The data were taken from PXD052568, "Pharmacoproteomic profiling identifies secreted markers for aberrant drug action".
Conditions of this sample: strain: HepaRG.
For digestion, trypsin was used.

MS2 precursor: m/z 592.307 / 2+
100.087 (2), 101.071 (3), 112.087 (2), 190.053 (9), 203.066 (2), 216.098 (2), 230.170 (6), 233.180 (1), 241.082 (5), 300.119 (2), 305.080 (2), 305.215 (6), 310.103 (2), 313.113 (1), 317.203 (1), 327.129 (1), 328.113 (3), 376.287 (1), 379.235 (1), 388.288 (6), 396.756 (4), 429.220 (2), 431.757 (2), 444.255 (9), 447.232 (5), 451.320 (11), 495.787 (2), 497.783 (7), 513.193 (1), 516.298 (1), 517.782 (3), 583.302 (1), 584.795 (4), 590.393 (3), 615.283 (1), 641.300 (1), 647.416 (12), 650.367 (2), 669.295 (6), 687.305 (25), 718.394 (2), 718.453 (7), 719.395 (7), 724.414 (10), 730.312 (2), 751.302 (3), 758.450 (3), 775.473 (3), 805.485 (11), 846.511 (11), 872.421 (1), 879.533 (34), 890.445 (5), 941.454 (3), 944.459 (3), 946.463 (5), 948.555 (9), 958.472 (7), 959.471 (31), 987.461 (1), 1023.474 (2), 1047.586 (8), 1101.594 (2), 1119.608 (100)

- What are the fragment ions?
  101.071 Imm-Q
112.087 Imm-R-NH3
190.053 b1
241.082 b2-CH4SO
305.080 b2
305.215 tag ion
328.113 b3-CH4SO
396.756 y4(2+)
429.220 int(SQGR)
431.757 y5-NH3(2+)
451.320 y1
497.783 y6(2+)
513.193 b5-CH4SO
583.302 precursor-H2O(2+)
590.393 y2-NH3
647.416 y3-NH3
669.295 b6-CH4SO
775.473 y4-NH3
879.533 y5

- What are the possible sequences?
  - (+42.01)-M(+15.99)DSQGRK(+304.21): 0.95

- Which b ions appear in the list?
  b1 and b2.